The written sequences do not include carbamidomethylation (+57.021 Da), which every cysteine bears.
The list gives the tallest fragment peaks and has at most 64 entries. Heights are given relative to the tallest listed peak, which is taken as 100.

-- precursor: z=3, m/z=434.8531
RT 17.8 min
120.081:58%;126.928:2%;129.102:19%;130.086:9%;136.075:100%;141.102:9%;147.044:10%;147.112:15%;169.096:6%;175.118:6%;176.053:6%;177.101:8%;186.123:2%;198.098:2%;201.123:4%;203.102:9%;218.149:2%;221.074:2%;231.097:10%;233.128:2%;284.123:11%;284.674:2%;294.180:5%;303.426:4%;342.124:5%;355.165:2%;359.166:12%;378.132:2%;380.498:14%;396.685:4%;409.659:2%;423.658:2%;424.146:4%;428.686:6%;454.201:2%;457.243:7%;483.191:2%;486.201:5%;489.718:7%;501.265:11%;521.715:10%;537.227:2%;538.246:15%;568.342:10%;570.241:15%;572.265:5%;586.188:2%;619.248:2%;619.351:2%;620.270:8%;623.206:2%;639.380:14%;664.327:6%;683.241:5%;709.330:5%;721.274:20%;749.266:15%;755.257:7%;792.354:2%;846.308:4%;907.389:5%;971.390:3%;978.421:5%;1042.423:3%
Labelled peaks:
y1 +K 147.112
y2 +F 294.180
y3 +Y 457.243
y4 +D 572.265
y5 +H 709.330
y5²⁺ 355.165
y6²⁺ +M(ox) 428.686
y7 +D 971.390
y7²⁺ 486.201
y8 +A 1042.423
y8²⁺ 521.715
y9²⁺ +P 570.241
y9³⁺ 380.498
b7 846.308
b7²⁺ 423.658
y1-H2O 129.102
y1-NH3 130.086
y6-CH4SO²⁺ 396.685
y7-CH4SO 907.389
y7-CH4SO²⁺ 454.201
y8-CH4SO²⁺ 489.718
y9-CH4SO²⁺ 538.246
a2 233.128
int. PA-CO 141.102
int. PA 169.096
int. PAD 284.123
int. PADM(ox)HD 683.241
immonium F 120.081
immonium Y 136.075
Leading candidate: YPADM(ox)HDYFK (near certain)
Calculated monoisotopic mass: 1301.5387 Da
Explained intensity: 64%
Neutral mass: 1301.537 Da
Order not fixed by the main ion series: none

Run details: The protease used was trypsin. Note that fragmentation was by HCD.